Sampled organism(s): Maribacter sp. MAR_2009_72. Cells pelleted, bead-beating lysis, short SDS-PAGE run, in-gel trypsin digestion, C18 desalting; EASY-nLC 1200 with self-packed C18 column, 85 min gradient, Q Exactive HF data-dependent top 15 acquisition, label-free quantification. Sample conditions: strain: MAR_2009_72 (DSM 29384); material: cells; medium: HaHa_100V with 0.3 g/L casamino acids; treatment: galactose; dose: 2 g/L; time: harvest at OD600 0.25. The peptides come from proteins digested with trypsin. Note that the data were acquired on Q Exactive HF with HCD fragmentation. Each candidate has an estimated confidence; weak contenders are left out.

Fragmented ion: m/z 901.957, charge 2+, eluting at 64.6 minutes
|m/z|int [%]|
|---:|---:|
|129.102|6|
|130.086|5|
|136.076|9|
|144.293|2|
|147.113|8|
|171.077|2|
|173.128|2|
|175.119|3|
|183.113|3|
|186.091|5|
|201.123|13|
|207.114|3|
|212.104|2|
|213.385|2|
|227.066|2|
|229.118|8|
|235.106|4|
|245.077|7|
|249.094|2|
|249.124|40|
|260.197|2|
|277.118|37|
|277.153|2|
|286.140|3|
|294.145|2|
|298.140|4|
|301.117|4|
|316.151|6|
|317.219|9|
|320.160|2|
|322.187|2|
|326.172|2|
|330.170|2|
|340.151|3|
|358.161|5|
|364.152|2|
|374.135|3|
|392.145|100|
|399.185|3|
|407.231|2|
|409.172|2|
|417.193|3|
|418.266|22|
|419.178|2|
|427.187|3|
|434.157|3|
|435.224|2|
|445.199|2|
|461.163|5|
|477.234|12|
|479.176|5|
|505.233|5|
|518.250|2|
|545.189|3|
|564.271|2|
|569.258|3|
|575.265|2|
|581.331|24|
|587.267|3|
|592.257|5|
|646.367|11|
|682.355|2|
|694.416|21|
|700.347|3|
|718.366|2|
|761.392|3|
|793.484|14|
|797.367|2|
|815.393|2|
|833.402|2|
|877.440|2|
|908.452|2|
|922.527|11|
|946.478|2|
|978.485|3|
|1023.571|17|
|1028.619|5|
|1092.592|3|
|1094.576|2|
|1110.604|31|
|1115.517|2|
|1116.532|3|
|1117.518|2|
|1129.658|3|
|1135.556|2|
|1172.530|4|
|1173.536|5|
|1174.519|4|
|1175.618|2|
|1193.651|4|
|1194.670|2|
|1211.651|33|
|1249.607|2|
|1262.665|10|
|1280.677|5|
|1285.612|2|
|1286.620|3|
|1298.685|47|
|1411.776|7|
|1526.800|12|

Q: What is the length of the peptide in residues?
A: Its length is 16 residues.

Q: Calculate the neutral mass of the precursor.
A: That works out to 1801.899 Da: (m/z − 1.00728) × 2.

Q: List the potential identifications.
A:
1. FEDLSTSTEVLYTGIK, almost certain

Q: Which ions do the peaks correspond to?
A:
ion	m/z
y1 +K	147.113
y2 +I	260.197
y3 +G	317.219
y4 +T	418.266
y5 +Y	581.331
y6 +L	694.416
y7 +V	793.484
y8 +E	922.527
y9 +T	1023.571
y10 +S	1110.604
y11 +T	1211.651
y12 +S	1298.685
y13 +L	1411.776
y14 +D	1526.800
b2 +FE	277.118
b3 +D	392.145
b4 +L	505.233
b5 +S	592.257
y1-H2O	129.102
y1-NH3	130.086
y10-H2O	1092.592
y11-H2O	1193.651
y12-H2O	1280.677
b3-H2O	374.135
a2	249.124
a3	364.152
a4	477.234
a5	564.271
int LS-CO	173.128
int LS-H2O	183.113
int LS	201.123
int ED-H2O	227.066
int DL	229.118
int ED	245.077
int LY	277.153
int DLS-H2O	298.140
int DLS	316.151
int EDL-H2O	340.151
int EDL	358.161
int TSTE	419.178
int LYTG	435.224
immonium Y	136.076

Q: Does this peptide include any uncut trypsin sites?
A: Count: 0.

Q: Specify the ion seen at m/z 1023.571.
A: Ion: y9. m/z: 1023.571. Corresponds to the last 9 residues (TEVLYTGIK), charge 1+.

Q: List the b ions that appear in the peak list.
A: b2, b3, b4 and b5.